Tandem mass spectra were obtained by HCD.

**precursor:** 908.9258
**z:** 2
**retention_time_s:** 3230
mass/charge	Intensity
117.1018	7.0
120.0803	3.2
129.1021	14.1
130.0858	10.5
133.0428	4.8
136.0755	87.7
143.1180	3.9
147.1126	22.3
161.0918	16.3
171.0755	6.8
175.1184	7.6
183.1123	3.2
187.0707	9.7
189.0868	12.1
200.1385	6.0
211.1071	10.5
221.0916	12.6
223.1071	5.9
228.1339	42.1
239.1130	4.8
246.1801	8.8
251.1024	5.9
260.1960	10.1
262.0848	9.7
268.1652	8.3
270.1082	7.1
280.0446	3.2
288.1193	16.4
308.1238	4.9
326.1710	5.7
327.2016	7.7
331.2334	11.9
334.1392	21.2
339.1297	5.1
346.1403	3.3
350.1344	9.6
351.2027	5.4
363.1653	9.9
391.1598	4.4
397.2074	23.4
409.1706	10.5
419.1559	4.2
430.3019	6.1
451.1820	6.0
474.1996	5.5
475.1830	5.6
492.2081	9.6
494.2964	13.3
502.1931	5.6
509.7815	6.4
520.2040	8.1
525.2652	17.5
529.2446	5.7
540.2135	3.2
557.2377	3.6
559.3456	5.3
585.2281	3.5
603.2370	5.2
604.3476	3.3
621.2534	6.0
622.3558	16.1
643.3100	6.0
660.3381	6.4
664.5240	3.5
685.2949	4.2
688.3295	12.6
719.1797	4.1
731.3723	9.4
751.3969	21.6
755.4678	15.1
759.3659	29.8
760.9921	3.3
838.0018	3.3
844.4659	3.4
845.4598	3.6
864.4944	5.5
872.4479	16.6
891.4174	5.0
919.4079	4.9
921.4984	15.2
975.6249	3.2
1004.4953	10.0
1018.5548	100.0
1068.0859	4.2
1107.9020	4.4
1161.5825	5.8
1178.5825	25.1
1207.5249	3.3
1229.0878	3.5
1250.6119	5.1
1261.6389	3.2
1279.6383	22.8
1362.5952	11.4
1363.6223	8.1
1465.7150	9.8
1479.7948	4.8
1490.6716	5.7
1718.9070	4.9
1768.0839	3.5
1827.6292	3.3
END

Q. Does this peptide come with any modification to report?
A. Yes, the peptide bears carbamidomethylation on C7.

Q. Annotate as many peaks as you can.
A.
1018.5548: y(9)
136.0755: immonium Y
1178.5825: y(10)
397.2074: int PGLE
1279.6383: y(11)
147.1126: y(1)
751.3969: y(6)
334.1392: b(3)-H2O
525.2652: int PGLEQ
288.1193: int GET
161.0918: a(2)
622.3558: y(5)
921.4984: y(8)
129.1021: y(1)-H2O
494.2964: y(4)
688.3295: int PGLEQY
221.0916: int YG
189.0868: b(2)
331.2334: y(3)
130.0858: y(1)-NH3
409.1706: b(4)
260.1960: y(2)
363.1653: int QYA
262.0848: int TC[+57.0215]
187.0707: int GE
492.2081: int EQYA
350.1344: int YGE
268.1652: int PGL
520.2040: b(5)-H2O
270.1082: int GET-H2O
171.0755: b(2)-H2O
509.7815: y(9) 2+
621.2534: b(6)-H2O
451.1820: int YGET
223.1071: int SY-CO
251.1024: int SY
308.1238: int SYG
133.0428: immonium C(cam)
391.1598: b(4)-H2O

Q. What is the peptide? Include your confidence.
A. TSYGETC[+57.0215]PGLEQYAIK
Estimated confidence: 99%
Alternative assignments: -

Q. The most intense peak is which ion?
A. That peak, m/z 1018.5548, is y(9): the last 9 residues (PGLEQYAIK), charge 1+.

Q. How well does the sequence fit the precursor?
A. A theoretical m/z of 908.9247 puts the error at +1.2 ppm.

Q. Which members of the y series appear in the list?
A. y1, y2, y3, y4, y5, y6, y8, y9, y10 and y11.